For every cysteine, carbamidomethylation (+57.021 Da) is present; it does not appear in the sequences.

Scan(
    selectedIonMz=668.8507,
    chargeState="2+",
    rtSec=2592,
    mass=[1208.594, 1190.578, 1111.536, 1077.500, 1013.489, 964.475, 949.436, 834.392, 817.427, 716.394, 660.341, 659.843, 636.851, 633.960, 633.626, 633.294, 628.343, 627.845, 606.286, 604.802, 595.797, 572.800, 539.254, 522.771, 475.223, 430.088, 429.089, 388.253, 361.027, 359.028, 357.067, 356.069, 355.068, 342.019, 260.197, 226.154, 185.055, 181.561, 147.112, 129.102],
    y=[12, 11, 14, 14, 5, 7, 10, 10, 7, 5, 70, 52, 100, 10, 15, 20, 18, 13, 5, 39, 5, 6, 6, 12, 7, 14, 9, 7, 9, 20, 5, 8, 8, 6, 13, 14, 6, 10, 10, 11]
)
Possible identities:
1) KPFM(+15.99)TGAAEQIK, firm, 99%
Mods: oxidation on M4; Formula: C59H97N15O18S; Precursor mass error: +0.9 ppm; Matched intensity: 67%; Bonds covered: 8 of 11; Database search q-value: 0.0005; Neutral mass: 1335.687 Da; Residues the ladder does not order: G6-E9
Fragment annotation: 129.102 (y1-H2O), 147.112 (y1), 226.154 (b2), 260.197 (y2), 388.253 (y3), 475.223 (b9²⁺), 539.254 (b10²⁺), 572.800 (y11-CH4SO²⁺), 595.797 (b11²⁺), 604.802 (y11²⁺), 636.851 (precursor-CH4SO²⁺), 659.843 (precursor-H2O²⁺), 660.341 (precursor-NH3²⁺), 716.394 (y7), 817.427 (y8), 949.436 (b9), 964.475 (y9), 1077.500 (b10), 1111.536 (y10), 1190.578 (b11), 1208.594 (y11)

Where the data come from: The sample material stems from Mus musculus. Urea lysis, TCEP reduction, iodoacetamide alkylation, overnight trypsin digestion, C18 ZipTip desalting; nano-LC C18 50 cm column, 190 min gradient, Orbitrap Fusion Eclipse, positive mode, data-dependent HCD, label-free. Recorded for this sample: strain: immortalized bone-marrow-derived macrophages (iBMDM); material: cells; genotype: wild type; treatment: Pam3CSK4 priming then transfected Kdo2-lipid A (double stimulation); time: 6 h priming then 24 h transfection. Proteins were proteolysed with trypsin. Fragmented by HCD.